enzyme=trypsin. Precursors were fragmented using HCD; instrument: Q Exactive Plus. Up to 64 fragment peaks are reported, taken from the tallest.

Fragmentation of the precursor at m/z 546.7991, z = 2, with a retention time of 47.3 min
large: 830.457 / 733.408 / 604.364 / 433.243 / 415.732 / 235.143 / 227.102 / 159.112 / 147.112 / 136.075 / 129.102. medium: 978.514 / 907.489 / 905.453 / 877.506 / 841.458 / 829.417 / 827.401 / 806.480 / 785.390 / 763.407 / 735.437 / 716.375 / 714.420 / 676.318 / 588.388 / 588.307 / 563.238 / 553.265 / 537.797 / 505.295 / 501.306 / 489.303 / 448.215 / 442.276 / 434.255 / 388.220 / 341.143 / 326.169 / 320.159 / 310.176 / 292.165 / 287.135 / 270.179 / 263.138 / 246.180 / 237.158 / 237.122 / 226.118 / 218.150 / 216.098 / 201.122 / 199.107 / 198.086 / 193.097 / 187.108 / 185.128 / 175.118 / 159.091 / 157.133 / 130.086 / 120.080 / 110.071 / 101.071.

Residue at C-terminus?
The residue is lysine (K).

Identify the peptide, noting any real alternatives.
1) YVPEVASSLK: confident, 99%

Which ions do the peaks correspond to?
  129.10 y1-H2O
  130.09 y1-NH3
  136.08 Imm-Y
  147.11 y1
  199.11 internal PE-CO
  201.12 internal SL
  227.10 internal PE
  235.14 a2
  263.14 b2
  326.17 internal VPE
  415.73 y8++
  434.26 y4
  505.30 y5
  537.80 precursor-H2O++
  604.36 y6
  716.38 y7-NH3
  733.41 y7
  830.46 y8

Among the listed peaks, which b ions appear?
b2.

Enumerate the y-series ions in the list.
y1, y4, y5, y6, y7 and y8.

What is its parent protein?
Uncharacterized protein (VC_A0405, Q9KMF5), residues 81 to 90.

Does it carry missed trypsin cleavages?
Count: 0.